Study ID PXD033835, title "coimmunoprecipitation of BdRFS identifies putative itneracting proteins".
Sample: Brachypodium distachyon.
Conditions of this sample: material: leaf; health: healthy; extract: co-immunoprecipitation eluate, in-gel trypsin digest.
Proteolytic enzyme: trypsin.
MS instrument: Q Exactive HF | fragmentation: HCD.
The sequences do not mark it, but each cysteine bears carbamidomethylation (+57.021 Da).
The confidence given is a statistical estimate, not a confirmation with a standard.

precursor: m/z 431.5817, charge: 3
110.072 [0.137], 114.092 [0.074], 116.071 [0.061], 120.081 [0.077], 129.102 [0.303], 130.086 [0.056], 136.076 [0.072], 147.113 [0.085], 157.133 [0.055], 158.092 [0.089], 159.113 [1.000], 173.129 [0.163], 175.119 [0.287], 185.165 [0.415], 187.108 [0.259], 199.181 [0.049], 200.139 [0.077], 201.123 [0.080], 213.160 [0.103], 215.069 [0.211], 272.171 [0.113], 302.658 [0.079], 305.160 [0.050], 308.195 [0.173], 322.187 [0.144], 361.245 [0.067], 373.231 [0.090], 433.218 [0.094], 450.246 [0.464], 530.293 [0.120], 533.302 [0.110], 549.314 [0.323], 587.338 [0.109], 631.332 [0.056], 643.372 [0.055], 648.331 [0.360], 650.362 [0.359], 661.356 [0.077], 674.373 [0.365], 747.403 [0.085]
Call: KKSDALTVQFR [confident]
Elemental formula: C57H97N17O17
Theoretical neutral mass: 1291.7248 Da
Error: -1.2 ppm
Intensity explained: 34%
Bonds covered: 7 of 10
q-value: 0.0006
Protein match: V-type proton ATPase subunit D (LOC100824871, I1J2G8)
Position in protein: 36-46
Organism: Brachypodium distachyon
Stretches of unproven order: S3-A5
Fragment assignments: 120.081 (Imm-F), 129.102 (b2 2+), 158.092 (y1-NH3), 175.119 (y1), 305.160 (y2-NH3), 322.187 (y2), 433.218 (y3-NH3), 450.246 (y3), 530.293 (b5), 549.314 (y4), 643.372 (b6), 650.362 (y5)